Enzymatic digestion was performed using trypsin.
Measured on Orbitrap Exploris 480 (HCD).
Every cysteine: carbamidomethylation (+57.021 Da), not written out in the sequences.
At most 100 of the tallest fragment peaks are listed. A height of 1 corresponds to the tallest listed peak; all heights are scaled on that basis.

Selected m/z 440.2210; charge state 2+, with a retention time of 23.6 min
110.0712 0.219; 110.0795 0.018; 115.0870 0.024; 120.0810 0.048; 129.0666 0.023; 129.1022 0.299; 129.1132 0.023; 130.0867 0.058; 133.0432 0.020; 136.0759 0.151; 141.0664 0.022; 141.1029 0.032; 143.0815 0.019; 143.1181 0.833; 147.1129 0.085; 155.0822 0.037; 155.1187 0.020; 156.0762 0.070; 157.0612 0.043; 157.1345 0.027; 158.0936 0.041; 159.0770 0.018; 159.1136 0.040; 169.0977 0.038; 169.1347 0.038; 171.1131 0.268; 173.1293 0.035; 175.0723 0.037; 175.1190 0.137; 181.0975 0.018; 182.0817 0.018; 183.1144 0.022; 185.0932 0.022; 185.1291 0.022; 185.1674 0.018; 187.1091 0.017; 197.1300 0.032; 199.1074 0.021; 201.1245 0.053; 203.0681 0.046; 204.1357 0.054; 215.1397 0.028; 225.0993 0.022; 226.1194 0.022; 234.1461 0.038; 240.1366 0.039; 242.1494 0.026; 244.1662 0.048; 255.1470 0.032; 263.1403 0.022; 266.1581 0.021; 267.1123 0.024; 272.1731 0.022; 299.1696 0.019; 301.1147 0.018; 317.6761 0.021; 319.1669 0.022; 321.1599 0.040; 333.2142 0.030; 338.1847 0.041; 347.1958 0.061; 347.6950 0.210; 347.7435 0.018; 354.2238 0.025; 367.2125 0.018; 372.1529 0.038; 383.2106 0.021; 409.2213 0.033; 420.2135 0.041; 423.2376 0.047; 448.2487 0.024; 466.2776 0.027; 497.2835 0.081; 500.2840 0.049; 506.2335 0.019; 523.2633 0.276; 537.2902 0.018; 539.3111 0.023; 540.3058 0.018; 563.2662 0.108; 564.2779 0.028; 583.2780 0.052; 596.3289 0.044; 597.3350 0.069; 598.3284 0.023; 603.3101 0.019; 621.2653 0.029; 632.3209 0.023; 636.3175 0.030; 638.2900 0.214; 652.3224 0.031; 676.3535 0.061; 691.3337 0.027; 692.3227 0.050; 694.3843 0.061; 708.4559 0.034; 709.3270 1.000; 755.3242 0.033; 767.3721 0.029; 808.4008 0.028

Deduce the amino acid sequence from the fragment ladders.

Neutral precursor mass: 878.427 Da, from m/z 440.2210 at charge 2+.

y series read C-terminus first; origin at water plus a proton (19.018):
y1 175.1190: +156.1012 = R
y2 338.1847: +163.0657 = Y
y3 409.2213: +71.0366 = A
y4 523.2633: +114.0420 = N
y5 638.2900: +115.0267 = D
y6 709.3270: +71.0370 = A
y7 808.4008: +99.0738 = V
Step from the last y ion to MH+: 71.03 = A

b ions, from the N-terminus, starting at a proton (1.007):
b2 171.1131: +170.1058 = tentatively A + V, or G + L/I, order unknown
b3 242.1494: +71.0363 = A

Spectrum assigned to AVADNAYR (calc. 878.425 Da).

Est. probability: 99%
Marked peaks: 175.1190 y(1) +R | 338.1847 y(2) +Y | 409.2213 y(3) +A | 523.2633 y(4) +N | 638.2900 y(5) +D | 709.3270 y(6) +A | 808.4008 y(7) +V | 171.1131 b(2) +AV | 242.1494 b(3) +A | 158.0936 y(1)-NH3 | 321.1599 y(2)-NH3 | 506.2335 y(4)-NH3 | 621.2653 y(5)-NH3 | 143.1181 a(2) | 301.1147 internal ADN | 372.1529 internal ADNA | 129.1132 imm. R | 136.0759 imm. Y